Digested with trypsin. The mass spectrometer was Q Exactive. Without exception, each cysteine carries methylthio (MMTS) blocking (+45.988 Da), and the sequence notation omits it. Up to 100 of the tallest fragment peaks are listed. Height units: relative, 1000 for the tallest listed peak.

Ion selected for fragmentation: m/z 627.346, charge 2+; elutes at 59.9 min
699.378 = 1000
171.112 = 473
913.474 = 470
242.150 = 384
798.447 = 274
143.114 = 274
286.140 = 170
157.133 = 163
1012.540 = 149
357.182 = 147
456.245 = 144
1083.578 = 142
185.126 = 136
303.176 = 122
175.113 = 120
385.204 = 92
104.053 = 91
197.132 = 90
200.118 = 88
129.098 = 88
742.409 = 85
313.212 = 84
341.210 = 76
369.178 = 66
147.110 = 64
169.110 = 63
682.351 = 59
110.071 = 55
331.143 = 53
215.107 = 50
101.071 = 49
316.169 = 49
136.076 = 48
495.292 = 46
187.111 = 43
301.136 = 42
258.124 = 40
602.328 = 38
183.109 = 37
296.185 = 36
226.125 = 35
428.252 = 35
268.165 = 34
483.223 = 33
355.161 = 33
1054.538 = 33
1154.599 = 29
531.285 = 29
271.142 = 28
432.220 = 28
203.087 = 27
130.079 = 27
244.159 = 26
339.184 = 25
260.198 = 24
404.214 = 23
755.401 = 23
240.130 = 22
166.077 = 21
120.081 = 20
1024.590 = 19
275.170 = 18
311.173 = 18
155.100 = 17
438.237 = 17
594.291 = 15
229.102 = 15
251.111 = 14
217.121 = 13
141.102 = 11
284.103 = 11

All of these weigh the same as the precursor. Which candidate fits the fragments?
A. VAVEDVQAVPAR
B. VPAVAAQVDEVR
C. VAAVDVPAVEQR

C, VAAVDVPAVEQR. Matched b and y ions per candidate: 3 for A, 3 for B and 12 for C.

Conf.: 99%
Labelled peaks: {"101.071": "Q immonium", "171.112": "b2", "242.150": "b3", "268.165": "int. VPA", "286.140": "int. AVD", "303.176": "y2", "428.252": "a5", "432.220": "y3", "438.237": "b5-H2O", "456.245": "b5", "531.285": "y4", "602.328": "y5", "682.351": "y6-NH3", "699.378": "y6", "798.447": "y7", "913.474": "y8", "1012.540": "y9", "1083.578": "y10"}